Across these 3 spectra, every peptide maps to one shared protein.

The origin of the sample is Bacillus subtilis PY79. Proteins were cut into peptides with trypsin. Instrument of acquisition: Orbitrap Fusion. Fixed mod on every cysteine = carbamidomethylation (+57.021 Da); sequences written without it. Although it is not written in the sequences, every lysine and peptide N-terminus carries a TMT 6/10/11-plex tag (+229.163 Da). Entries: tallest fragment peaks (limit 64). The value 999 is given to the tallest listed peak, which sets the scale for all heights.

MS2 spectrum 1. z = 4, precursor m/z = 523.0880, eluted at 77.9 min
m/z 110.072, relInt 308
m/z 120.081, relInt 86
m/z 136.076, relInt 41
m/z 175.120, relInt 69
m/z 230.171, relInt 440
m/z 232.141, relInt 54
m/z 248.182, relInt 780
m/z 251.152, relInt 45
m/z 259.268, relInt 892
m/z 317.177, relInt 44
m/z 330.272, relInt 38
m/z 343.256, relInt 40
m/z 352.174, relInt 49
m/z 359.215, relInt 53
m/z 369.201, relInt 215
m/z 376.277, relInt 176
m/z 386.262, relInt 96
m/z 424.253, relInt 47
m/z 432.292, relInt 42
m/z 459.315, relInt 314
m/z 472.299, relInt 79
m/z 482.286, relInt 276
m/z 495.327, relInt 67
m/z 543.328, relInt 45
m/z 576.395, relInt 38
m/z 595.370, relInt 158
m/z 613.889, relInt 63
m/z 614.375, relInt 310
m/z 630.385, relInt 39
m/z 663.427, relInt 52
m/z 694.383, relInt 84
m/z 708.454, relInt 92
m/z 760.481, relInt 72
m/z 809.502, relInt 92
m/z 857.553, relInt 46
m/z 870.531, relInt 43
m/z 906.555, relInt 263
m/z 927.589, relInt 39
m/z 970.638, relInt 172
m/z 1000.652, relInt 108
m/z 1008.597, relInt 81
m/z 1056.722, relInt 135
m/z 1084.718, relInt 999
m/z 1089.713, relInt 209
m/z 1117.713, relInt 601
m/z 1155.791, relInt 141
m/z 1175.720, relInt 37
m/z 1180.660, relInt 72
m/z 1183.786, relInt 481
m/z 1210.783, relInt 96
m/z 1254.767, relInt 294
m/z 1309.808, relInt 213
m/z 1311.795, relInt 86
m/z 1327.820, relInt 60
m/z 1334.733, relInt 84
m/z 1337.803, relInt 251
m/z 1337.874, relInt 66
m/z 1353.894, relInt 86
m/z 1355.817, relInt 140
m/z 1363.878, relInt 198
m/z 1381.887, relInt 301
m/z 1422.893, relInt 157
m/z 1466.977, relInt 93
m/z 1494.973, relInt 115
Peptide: ELAAIKVPTLILHGR, probability 0.99
Ions assigned:
  110.072 immonium H
  175.120 y1
  230.171 tag ion
  232.141 y2
  352.174 y3-NH3
  359.215 b1
  369.201 y3
  472.299 b2
  482.286 y4
  595.370 y5
  614.375 b4
  708.454 y6
  809.502 y7
  857.553 y14-NH3++
  906.555 y8
  1056.722 a6
  1084.718 b6
  1155.791 a7
  1183.786 b7
  1353.894 a9
  1363.878 b9-H2O
  1381.887 b9
  1466.977 a10
  1494.973 b10

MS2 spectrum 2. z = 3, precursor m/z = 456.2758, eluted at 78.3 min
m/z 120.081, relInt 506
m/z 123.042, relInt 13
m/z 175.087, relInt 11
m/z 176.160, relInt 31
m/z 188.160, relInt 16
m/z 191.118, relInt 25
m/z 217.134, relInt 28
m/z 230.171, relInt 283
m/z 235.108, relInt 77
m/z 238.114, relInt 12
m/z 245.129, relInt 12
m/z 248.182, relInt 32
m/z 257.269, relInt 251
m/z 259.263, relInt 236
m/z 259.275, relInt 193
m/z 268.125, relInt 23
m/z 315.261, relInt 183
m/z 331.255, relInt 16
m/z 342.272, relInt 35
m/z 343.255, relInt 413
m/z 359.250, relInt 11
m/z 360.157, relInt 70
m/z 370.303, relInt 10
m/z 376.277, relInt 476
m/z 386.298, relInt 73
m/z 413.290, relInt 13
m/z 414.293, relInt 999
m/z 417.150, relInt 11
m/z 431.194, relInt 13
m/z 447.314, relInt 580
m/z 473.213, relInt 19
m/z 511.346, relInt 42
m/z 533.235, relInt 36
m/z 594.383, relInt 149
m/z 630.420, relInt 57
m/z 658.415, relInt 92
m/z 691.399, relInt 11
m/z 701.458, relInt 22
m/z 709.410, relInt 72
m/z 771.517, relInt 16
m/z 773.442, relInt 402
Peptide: IAPFDFAK, probability 0.99
Ions assigned:
  120.081 immonium F
  217.134 PF-CO internal
  230.171 tag ion
  245.129 PF internal
  315.261 a1
  343.255 b1
  359.250 y1-NH3
  360.157 PFD internal
  376.277 y1
  386.298 a2
  414.293 b2
  431.194 APFD internal
  447.314 y2
  511.346 b3
  594.383 y3
  630.420 a4
  658.415 b4
  691.399 y4-H2O
  709.410 y4
  773.442 b5

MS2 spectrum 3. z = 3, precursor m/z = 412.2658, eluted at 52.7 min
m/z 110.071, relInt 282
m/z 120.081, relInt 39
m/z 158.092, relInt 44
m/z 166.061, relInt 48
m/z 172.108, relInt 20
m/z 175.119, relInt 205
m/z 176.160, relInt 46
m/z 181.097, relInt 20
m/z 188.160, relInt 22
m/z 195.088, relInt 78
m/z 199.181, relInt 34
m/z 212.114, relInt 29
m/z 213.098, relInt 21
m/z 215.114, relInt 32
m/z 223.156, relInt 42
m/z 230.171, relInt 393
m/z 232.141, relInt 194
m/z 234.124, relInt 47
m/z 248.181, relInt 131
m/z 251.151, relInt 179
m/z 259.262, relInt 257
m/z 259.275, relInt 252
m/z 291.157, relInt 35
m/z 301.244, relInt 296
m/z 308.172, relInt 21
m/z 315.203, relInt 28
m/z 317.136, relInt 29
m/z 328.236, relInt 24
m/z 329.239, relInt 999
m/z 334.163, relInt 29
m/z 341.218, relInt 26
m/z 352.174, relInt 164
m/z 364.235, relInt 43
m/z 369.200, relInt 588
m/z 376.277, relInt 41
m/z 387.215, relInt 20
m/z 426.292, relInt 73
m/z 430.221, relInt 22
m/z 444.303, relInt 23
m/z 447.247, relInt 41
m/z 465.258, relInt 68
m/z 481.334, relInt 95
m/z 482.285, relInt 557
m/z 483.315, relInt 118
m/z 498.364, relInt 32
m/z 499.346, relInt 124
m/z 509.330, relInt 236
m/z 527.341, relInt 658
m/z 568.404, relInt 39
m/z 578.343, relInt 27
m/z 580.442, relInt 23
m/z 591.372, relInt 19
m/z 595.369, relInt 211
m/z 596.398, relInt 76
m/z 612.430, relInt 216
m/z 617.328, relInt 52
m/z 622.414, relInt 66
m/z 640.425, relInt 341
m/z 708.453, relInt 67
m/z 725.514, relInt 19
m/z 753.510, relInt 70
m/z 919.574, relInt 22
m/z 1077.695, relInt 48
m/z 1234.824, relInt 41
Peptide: VPTLILHGR, probability 0.99
Ions assigned:
  110.071 immonium H
  158.092 y1-NH3
  175.119 y1
  195.088 HG internal
  215.114 y2-NH3
  223.156 LH-CO internal
  230.171 tag ion
  232.141 y2
  251.151 LH internal
  301.244 a1
  308.172 LHG internal
  329.239 b1
  352.174 y3-NH3
  364.235 ILH internal
  369.200 y3
  426.292 b2
  465.258 y4-NH3
  482.285 y4
  499.346 a3
  509.330 b3-H2O
  527.341 b3
  578.343 y5-NH3
  595.369 y5
  612.430 a4
  622.414 b4-H2O
  640.425 b4
  708.453 y6
  725.514 a5
  753.510 b5

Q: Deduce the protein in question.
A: AB hydrolase superfamily protein YisY (yisY, O06734).

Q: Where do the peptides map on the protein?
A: ELAAIKVPTLILHGR (204-218), VPTLILHGR (210-218), IAPFDFAK (222-229).

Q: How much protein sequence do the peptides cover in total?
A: They cover 9% of the protein, 23 of its 268 residues.